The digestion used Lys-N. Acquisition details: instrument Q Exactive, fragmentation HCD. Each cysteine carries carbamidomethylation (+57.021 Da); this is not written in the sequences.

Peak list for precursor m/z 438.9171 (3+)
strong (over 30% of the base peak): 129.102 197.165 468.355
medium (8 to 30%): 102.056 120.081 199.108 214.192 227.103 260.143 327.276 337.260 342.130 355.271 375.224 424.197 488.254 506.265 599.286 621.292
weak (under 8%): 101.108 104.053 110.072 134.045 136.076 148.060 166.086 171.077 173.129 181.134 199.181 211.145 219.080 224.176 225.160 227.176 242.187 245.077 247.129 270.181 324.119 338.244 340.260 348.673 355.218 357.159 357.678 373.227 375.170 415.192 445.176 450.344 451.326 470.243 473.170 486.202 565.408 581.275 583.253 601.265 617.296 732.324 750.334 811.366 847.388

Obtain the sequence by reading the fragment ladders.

The neutral mass calculated from the precursor m/z 438.9171 and charge 3+ is 1313.729 Da.

With water plus a proton (19.018) as the starting point, the y ladder from the C-terminus reads:
y1 134.045: +115.027 = D
y2 247.129: +113.084 = L/I
y3 375.224: +128.095 = K
y4 506.265: +131.041 = M
y5 621.292: +115.027 = D
y6 750.334: +129.042 = E
y7 847.388: +97.054 = P
MH+ exceeds the last y ion by 467.35, corresponding to an unresolved gap

b series, N-terminal end first, starting from the mass of a proton (1.007):
b2 242.187: +241.180 = a gap that could be K + L/I
b3 355.271: +113.084 = L/I
b4 468.355: +113.084 = L/I
b5 565.408: +97.053 = P

Together the steps give <gap 241.180>LLPEDMKLD, with each open stretch written as its mass. Read L as L or I.

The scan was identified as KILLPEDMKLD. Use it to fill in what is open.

- KI: calculated 241.179, observed 241.180
The peptide's calculated mass is 1313.726 Da.

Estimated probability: 99%
Annotation: a(1) 101.11 | immonium E 102.06 | immonium M 104.05 | y(1) 134.05 | int(PE-CO) 199.11 | int(IL-CO) 199.18 | int(LP) 211.15 | a(2) 214.19 | b(2)-H2O 224.18 | b(2)-NH3 225.16 | int(PE) 227.10 | int(IL) 227.18 | b(2) 242.19 | int(ED) 245.08 | y(2) 247.13 | int(MK) 260.14 | int(PED-H2O) 324.12 | a(3) 327.28 | b(3)-H2O 337.26 | b(3)-NH3 338.24 | int(ILL) 340.26 | int(PED) 342.13 | b(3) 355.27 | int(MKL) 373.23 | int(DMK) 375.17 | y(3) 375.22 | y(7)-H2O²⁺ 415.19 | y(7)²⁺ 424.20 | b(4)-H2O 450.34 | b(4)-NH3 451.33 | b(4) 468.36 | int(PEDM) 473.17 | y(4)-H2O 488.25 | y(4) 506.27 | b(5) 565.41 | int(PEDMK) 601.27 | y(5) 621.29 | y(6)-H2O 732.32 | y(6) 750.33 | y(7) 847.39